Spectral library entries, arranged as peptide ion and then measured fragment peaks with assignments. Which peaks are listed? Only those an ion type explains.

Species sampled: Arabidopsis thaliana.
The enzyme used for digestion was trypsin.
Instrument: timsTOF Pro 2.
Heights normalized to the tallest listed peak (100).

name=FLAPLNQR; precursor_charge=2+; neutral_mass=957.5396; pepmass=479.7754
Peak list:
233.167 (22) "a2"
261.163 (14) "b2"
332.194 (12) "b3"
530.304 (16) "y4"
627.360 (100) "y5"
639.356 (4) "b6-NH3"
698.392 (51) "y6"
811.469 (5) "y7"
//
Probability correct: 0.99